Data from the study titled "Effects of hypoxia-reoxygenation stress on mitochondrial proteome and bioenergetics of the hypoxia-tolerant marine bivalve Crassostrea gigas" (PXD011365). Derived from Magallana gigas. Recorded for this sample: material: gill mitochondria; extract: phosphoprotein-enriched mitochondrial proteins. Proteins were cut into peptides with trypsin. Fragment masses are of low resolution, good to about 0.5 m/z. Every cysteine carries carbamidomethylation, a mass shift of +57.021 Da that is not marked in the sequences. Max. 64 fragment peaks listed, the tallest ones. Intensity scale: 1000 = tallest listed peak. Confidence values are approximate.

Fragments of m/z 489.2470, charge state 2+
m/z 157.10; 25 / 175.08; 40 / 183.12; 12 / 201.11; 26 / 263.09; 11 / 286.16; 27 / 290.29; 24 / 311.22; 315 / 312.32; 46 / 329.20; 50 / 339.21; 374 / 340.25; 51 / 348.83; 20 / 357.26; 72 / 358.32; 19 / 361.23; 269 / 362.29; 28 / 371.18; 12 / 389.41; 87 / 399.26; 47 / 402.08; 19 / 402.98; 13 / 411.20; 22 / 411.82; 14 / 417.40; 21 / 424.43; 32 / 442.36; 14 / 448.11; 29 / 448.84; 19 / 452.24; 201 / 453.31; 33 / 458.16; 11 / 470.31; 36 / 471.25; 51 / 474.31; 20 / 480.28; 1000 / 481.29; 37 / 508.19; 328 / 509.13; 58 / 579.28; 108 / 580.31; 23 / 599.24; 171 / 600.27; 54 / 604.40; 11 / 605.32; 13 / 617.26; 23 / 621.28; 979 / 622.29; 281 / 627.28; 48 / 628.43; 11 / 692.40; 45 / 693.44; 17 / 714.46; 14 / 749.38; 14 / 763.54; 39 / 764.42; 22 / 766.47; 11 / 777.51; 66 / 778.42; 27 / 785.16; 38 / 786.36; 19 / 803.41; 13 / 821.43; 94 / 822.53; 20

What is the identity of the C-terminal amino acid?
That is arginine (R).

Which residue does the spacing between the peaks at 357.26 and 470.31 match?
Observed 113.05, residue mass 113.08, matched to leucine or isoleucine (L/I).

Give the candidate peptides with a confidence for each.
{"EAGVLM(ox)WR": "99%"}

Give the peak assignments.
157.10: y1-H2O | 175.08: y1 | 201.11: b2 | 311.22: y4++ | 329.20: a4 | 339.21: b4-H2O | 357.26: b4 | 358.32: b4 M+1 | 361.23: y2 | 362.29: y2 M+1 | 389.41: y6++ | 452.24: b5-H2O | 453.31: b5-H2O M+1 | 470.31: b5 | 480.28: prec-H2O++ | 508.19: y3 | 509.13: y3 M+1 | 599.24: b6-H2O | 600.27: b6-H2O M+1 | 617.26: b6 | 621.28: y4 | 622.29: y4 M+1 | 777.51: y6 | 778.42: y6 M+1

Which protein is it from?
2-oxoisovalerate dehydrogenase subunit alpha (A0A8W8HNG8), residues 147 to 154 (shared; other genes: 2).

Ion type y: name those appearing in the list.
y1, y2, y3, y4 and y6.